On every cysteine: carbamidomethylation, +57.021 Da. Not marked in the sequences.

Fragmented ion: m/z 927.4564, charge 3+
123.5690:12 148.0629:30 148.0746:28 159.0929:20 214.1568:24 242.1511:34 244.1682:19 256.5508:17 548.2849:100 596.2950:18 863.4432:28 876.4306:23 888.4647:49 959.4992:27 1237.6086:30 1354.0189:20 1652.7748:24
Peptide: QIWATNTITVSDVDYNAPKDPEFR
Conf.: 0.90
PTMs: none
Elemental formula: C124H186N32O41
Monoisotopic mass: 2779.3453 Da
Matched intensity: 60%
Bond coverage: 6 of 23
From protein: Piwi domain-containing protein (csr-1, H2KZD5)
Neutral mass: 2779.347 Da
Interpreted peaks: 548.2849 is y4; 888.4647 is y7; 959.4992 is y8; 1652.7748 is y14; 876.4306 is y15^2+; 242.1511 is b2; 214.1568 is a2; 159.0929 is imm W

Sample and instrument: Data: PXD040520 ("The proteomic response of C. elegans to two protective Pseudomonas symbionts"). Species of origin: Caenorhabditis elegans. Experimental condition: material: whole body; genotype: wild type; treatment: Pseudomonas lurida MYb11; time: 12 h post L4 (young adult); medium: peptone-free medium plates. The proteins had been digested by trypsin. Spectra were recorded on Orbitrap Fusion Lumos using HCD fragmentation.